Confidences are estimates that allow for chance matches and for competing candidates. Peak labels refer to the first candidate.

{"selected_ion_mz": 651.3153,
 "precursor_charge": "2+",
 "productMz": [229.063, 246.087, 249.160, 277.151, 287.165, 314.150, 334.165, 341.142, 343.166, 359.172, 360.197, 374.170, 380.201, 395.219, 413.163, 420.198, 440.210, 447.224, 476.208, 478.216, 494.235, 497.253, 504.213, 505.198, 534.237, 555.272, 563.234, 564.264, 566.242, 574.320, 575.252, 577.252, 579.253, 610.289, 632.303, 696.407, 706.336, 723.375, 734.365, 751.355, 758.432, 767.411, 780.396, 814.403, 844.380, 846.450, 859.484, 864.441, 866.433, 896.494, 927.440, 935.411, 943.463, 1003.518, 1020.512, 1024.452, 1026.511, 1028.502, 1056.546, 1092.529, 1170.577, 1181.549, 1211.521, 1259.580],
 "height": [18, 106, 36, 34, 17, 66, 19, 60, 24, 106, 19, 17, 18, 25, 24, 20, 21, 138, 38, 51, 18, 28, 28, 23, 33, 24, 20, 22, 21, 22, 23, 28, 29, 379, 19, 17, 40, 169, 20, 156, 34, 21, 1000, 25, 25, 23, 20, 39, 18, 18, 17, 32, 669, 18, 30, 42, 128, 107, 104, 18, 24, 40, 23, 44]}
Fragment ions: 360.197 [y3], 447.224 [y4], 610.289 [y5], 723.375 [y6], 780.396 [y7], 943.463 [y8], 1056.546 [y9], 1170.577 [y10], 246.087 [b2], 359.172 [b3], 579.253 [b5], 343.166 [y3-NH3], 706.336 [y6-NH3], 229.063 [b2-NH3], 249.160 [int LY-CO], 277.151 [int LY]
Interpretation: MNLYGIYSGQR
Confidence in the match: very strong
Elemental formula: C57H88N16O17S | Calculated monoisotopic mass: 1300.6234 Da | Explained intensity: 64% | Observed mass: 1300.616 Da | Order not shown by the fragments: G9-R11

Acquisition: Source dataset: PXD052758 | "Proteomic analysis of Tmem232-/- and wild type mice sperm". Organism(s): Mus musculus. Experimental condition: material: sperm from caudal epididymis; time: 8 weeks old; multiplexed genotypes: Tmem232 knockout and wild type. Enzyme: trypsin. The measurements were made on timsTOF Pro. Fragment m/z values are singly charged equivalents where a charge could be assigned, and as recorded otherwise.